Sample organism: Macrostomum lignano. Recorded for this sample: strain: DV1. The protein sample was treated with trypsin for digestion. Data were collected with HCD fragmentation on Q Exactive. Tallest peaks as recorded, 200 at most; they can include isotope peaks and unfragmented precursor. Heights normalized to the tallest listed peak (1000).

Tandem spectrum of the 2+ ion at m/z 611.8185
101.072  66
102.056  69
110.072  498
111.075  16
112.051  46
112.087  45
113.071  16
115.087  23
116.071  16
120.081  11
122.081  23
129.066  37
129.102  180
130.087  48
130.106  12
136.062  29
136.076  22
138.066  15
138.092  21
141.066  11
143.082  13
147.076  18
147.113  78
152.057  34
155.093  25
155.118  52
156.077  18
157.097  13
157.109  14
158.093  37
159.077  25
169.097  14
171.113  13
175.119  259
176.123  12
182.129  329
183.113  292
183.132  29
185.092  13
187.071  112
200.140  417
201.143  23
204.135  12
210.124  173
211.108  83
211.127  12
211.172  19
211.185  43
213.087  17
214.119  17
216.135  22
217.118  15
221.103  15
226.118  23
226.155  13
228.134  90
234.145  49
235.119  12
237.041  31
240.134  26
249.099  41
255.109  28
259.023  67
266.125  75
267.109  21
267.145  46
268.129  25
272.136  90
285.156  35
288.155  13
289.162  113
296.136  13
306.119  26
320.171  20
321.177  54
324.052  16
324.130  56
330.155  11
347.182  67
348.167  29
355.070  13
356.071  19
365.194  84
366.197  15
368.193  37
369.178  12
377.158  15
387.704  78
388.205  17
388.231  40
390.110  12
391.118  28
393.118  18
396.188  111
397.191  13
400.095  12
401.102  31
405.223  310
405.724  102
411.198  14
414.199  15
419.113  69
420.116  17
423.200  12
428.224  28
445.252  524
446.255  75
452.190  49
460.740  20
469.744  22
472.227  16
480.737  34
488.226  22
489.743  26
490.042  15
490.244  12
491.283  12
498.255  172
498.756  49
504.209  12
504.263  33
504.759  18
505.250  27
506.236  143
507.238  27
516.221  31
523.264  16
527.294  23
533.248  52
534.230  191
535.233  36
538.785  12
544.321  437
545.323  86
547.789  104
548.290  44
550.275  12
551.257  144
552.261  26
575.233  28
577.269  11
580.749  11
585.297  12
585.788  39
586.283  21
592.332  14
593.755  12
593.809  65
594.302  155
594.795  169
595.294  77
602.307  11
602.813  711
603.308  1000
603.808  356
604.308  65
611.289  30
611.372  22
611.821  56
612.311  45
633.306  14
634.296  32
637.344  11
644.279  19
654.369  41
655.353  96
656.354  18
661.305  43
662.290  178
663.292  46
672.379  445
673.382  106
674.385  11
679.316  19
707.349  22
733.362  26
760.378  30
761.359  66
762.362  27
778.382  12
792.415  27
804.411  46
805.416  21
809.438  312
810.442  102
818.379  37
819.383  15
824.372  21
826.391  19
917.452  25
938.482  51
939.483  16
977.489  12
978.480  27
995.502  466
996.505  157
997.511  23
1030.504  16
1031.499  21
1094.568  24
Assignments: 175.119 -> y1 +R, 289.162 -> y2 +N, 388.231 -> y3 +V, 445.252 -> y4 +G, 544.321 -> y5 +V, 672.379 -> y6 +Q, 809.438 -> y7 +H, 405.223 -> y7++, 938.482 -> y8 +E, 469.744 -> y8++, 995.502 -> y9 +G, 498.255 -> y9++, 1094.568 -> y10 +V, 547.789 -> y10++, 228.134 -> b2 +QV, 285.156 -> b3 +G, 414.199 -> b4 +E, 551.257 -> b5 +H, 679.316 -> b6 +Q, 778.382 -> b7 +V, 157.109 -> y1-H2O, 158.093 -> y1-NH3, 272.136 -> y2-NH3, 428.224 -> y4-NH3, 527.294 -> y5-NH3, 655.353 -> y6-NH3, 792.415 -> y7-NH3, 460.740 -> y8-H2O++, 977.489 -> y9-H2O, 978.480 -> y9-NH3, 489.743 -> y9-NH3++, 538.785 -> y10-H2O++, 210.124 -> b2-H2O, 211.108 -> b2-NH3, 267.145 -> b3-H2O, 268.129 -> b3-NH3, 396.188 -> b4-H2O, 533.248 -> b5-H2O, 534.230 -> b5-NH3, 661.305 -> b6-H2O, 662.290 -> b6-NH3, 760.378 -> b7-H2O, 761.359 -> b7-NH3, 818.379 -> b8-NH3, 917.452 -> b9-NH3, 1030.504 -> b10-H2O, 1031.499 -> b10-NH3, 101.072 -> a1, 200.140 -> a2, 523.264 -> a5, 602.813 -> precursor-H2O++, 603.308 -> precursor-NH3++, 611.821 -> precursor++, 129.102 -> int(VG-CO), 157.097 -> int(VG), 159.077 -> int(GE-CO), 187.071 -> int(GE), 214.119 -> int(VN), 249.099 -> int(EH-H2O), 266.125 -> int(HQ), 267.109 -> int(EH), 306.119 -> int(GEH-H2O), 324.130 -> int(GEH), 365.194 -> int(HQV), 423.200 -> int(VGEH), 452.190 -> int(GEHQ), 102.056 -> Imm-E, 110.072 -> Imm-H, 112.087 -> Imm-R-NH3, 111.075 -> Imm-H isotope, 130.106 -> int(VG-CO) isotope, 176.123 -> y1 isotope, 201.143 -> a2 isotope, 211.127 -> b2-H2O isotope, 366.197 -> int(HQV) isotope, 397.191 -> b4-H2O isotope, 405.724 -> y7++ isotope, 446.255 -> y4 isotope, 490.244 -> y9-NH3++ isotope, 498.756 -> y9++ isotope, 535.233 -> b5-NH3 isotope, 545.323 -> y5 isotope, 548.290 -> y10++ isotope, 552.261 -> b5 isotope, 603.808 -> precursor-NH3++ isotope, 604.308 -> precursor-NH3++ 2nd isotope, 656.354 -> y6-NH3 isotope, 663.292 -> b6-NH3 isotope, 673.382 -> y6 isotope, 674.385 -> y6 2nd isotope, 762.362 -> b7-NH3 isotope, 810.442 -> y7 isotope, 819.383 -> b8-NH3 isotope, 939.483 -> y8 isotope, 996.505 -> y9 isotope, 997.511 -> y9 2nd isotope
Proposed peptide: QVGEHQVGVNR
Confidence in the match: confident, 99%
Other candidates: nothing close
Mods: none
Calculated monoisotopic mass: 1221.6214 Da
Intensity explained: 74%
Backbone bonds with an ion: 10 of 10
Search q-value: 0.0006
Residues the ladder does not order: none